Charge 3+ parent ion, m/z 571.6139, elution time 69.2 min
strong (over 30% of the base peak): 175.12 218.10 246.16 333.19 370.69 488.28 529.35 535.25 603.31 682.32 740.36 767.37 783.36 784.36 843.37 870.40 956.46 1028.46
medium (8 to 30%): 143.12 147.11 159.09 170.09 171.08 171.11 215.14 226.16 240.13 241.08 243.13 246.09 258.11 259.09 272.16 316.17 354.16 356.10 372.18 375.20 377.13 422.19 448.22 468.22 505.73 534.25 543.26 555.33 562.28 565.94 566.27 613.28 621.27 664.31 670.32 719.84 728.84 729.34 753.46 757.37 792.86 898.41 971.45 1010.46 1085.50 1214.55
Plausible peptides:
* KQELEEICHDLEAR: near certain, 99%
Molecular formula: C71H117N21O26S; Error: -0.0 ppm; Explained intensity: 44%; Bonds covered: 13 of 13; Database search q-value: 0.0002; Protein match: Myosin-9 (Myh9, Q62812); Protein positions: 910-923; Order not shown by the fragments: none
Interpreted peaks: 843.37 is y7 | 603.31 is y5 | 246.16 is y2 | 784.36 is y13-17(2+) | 488.28 is y4 | 740.36 is y6 | 956.46 is y8 | 175.12 is y1 | 370.69 is y6(2+) | 1085.50 is y9 | 664.31 is y11(2+) | 1214.55 is y10 | 757.37 is b6 | 354.16 is internal ELE-18 | 729.34 is y12(2+) iso1 | 566.27 is precursor-17(3+) iso1 | 728.84 is y12(2+) | 375.20 is y3 | 240.13 is b2-17 | 422.19 is y7(2+) | 372.18 is internal ELE | 719.84 is y12-18(2+) | 792.86 is y13(2+) | 543.26 is y9(2+) | 613.28 is b10(2+) | 534.25 is y9-18(2+) | 565.94 is precursor-17(3+) | 356.10 is internal CHD

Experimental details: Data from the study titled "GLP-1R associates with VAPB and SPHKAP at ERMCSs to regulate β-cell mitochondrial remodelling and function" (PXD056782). Sample source (organism): Rattus norvegicus. The study asks how the activated GLP-1 receptor in pancreatic beta cells links to mitochondrial remodelling. Anti-FLAG co-immunoprecipitates from rat INS-1 832/3 cells stably expressing SNAP/FLAG-tagged human GLP-1R were analysed by label-free LC-MS/MS to define receptor interactors under vehicle versus brief agonist stimulation. Sample details: material: beta cell line (insulinoma cells); extract: anti-FLAG co-immunoprecipitate, on-bead tryptic digest. Protease used: trypsin. Acquisition: HCD on Q Exactive.